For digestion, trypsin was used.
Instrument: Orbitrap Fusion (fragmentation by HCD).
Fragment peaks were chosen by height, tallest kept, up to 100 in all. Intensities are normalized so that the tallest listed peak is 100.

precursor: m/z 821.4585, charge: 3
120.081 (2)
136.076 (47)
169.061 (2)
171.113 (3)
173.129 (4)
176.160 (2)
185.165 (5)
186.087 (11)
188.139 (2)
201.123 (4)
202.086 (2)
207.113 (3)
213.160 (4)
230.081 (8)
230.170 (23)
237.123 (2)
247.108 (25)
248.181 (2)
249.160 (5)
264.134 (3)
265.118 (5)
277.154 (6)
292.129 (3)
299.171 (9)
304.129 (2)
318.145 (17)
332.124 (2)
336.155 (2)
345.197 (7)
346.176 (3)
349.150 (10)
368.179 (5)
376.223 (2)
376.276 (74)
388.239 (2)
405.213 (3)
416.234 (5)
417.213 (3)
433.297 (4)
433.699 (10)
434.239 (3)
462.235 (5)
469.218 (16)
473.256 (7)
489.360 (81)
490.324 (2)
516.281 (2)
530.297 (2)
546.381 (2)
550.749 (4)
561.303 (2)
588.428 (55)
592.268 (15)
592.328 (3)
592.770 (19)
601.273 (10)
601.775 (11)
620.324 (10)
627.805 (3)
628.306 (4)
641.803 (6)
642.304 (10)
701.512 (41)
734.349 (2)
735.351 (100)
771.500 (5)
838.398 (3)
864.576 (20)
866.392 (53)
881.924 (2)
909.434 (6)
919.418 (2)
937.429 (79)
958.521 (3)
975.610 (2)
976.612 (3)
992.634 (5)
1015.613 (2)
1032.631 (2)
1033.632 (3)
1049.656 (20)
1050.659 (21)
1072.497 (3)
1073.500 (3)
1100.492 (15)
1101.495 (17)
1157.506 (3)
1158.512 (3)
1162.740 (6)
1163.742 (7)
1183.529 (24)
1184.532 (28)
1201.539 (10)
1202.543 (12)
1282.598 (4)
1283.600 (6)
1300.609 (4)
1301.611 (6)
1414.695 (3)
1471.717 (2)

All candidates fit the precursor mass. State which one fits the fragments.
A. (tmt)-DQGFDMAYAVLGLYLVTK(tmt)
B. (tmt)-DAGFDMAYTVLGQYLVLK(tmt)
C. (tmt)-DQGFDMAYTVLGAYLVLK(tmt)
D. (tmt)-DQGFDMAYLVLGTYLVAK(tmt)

B, sequence (tmt)-DAGFDMAYTVLGQYLVLK(tmt).

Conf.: 0.90
Fragment assignments:
imm F 120.08
imm Y 136.08
LG internal 171.11
TV-CO internal 173.13
VL-CO internal 185.17
GQ internal 186.09
TV internal 201.12
VL internal 213.16
intact tag 230.17
YT-CO internal 237.12
YT-H2O internal 247.11
YL-CO internal 249.16
QY-CO internal 264.13
YT internal 265.12
YL internal 277.15
QY internal 292.13
LGQ internal 299.17
AYT-H2O internal 318.15
AYT internal 336.16
b1 345.20
GQY internal 349.15
YLV internal 376.22
y1 376.28
a2 388.24
QYL internal 405.21
b2 416.23
LGQY internal 462.24
b3 473.26
y2 489.36
y3 588.43
a4 592.33
b4 620.32
y4 701.51
b5 735.35
a6 838.40
y5 864.58
b6 866.39
a7 909.43
b7-H2O 919.42
b7 937.43
y6-NH3 975.61
y6 992.63
y7-NH3 1032.63
y7-NH3 iso1 1033.63
y7 1049.66
y7 iso1 1050.66
a8 1072.50
a8 iso1 1073.50
b8 1100.49
b8 iso1 1101.50
y8 1162.74
y8 iso1 1163.74
b9-H2O 1183.53
b9-H2O iso1 1184.53
b9 1201.54
b9 iso1 1202.54
b10-H2O 1282.60
b10 1300.61
b10 iso1 1301.61